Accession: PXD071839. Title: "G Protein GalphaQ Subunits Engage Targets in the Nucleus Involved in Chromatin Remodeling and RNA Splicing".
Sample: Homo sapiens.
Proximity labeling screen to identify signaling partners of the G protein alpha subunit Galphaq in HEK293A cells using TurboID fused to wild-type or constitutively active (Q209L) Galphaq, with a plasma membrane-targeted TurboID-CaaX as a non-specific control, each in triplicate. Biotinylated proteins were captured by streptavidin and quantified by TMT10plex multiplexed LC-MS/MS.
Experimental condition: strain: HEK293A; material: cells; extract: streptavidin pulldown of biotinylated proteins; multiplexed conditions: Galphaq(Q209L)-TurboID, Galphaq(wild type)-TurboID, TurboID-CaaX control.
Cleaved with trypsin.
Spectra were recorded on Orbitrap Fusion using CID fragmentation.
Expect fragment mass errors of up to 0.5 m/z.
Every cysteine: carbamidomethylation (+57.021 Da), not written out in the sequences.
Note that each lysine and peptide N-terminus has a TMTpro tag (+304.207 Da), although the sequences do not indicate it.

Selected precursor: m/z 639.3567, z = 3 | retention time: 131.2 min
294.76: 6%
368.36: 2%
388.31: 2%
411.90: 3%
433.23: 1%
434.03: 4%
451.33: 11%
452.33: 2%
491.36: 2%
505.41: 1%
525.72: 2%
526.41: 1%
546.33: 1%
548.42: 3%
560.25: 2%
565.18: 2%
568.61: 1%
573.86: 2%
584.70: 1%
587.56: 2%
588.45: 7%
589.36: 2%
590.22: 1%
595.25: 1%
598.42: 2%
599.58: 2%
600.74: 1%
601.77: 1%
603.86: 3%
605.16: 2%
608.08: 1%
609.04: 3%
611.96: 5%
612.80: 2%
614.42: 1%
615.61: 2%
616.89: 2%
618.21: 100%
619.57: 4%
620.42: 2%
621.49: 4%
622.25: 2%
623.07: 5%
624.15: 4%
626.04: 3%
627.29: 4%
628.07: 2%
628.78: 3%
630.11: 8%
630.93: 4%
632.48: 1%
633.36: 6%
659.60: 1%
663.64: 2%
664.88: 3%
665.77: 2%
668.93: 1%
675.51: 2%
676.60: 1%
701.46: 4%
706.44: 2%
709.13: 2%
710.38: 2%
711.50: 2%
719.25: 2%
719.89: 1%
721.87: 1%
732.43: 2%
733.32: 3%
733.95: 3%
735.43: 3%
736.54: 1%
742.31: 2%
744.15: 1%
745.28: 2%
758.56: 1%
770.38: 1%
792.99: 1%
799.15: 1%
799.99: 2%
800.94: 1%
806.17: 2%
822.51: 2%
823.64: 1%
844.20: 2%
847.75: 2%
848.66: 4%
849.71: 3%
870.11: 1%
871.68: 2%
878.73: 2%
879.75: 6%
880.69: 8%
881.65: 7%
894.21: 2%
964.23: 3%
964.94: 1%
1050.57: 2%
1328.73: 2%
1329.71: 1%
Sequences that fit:
1. SIIGM[Oxidation]IDMFHK (99%)
Modified residues: oxidation on M5
Molecular formula: C74[13C]14H144N16[15N]4O22S2
Calculated monoisotopic mass: 1915.0557 Da
Explained intensity: 44%
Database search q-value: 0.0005
Observed mass: 1915.048 Da
What each peak is: 294.76 (y2++); 368.36 (y3++); 411.90 (b5++); 451.33 (y1+); 452.33 (y1+ isotope); 588.45 (y2+); 589.36 (y2+ isotope); 618.21 (b3+); 621.49 (y7++); 664.88 (b9++); 733.32 (b10++); 735.43 (y3+); 736.54 (y3+ isotope); 822.51 (b5+); 823.64 (b5+ isotope); 1050.57 (b7+)